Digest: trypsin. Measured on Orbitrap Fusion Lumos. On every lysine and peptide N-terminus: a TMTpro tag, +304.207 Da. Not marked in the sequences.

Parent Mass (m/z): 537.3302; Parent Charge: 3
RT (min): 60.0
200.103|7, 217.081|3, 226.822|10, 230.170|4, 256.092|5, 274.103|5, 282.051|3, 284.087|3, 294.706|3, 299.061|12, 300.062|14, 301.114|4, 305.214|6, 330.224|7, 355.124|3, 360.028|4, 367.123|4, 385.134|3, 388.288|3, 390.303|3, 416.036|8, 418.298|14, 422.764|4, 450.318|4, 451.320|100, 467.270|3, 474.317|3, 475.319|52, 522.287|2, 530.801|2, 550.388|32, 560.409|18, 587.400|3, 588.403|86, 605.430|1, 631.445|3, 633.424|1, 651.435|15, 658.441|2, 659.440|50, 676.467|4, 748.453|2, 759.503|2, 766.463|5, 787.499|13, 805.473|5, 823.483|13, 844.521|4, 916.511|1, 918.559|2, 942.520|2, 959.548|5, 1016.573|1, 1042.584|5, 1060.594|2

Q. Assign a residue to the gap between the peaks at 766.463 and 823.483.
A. Taking the difference yields 57.020, in agreement with glycine (G), residue mass 57.021.

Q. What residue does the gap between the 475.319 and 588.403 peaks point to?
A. Gap 113.084: leucine or isoleucine (L/I), residue mass 113.084.

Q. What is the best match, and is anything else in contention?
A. LGIAQGDTVK (99%)

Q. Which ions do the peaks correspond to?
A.
200.103: int(AQ)
217.081: int(DT)
256.092: int(GDT-H2O)
274.103: int(GDT)
301.114: int(QGD)
305.214: intact tag
390.303: a1+
418.298: b1+
451.320: y1+
467.270: y6-H2O++
475.319: b2+
550.388: y2+
560.409: a3+
588.403: b3+
631.445: a4+
633.424: y3-H2O+
651.435: y3+
659.440: b4+
748.453: y4-H2O+
759.503: a5+
766.463: y4+
787.499: b5+
805.473: y5-H2O+
823.483: y5+
844.521: b6+
942.520: b7-NH3+
959.548: b7+
1042.584: b8-H2O+
1060.594: b8+

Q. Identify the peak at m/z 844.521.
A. m/z 844.521 is due to b6+, that is, the first 6 residues (LGIAQG), charge 1+.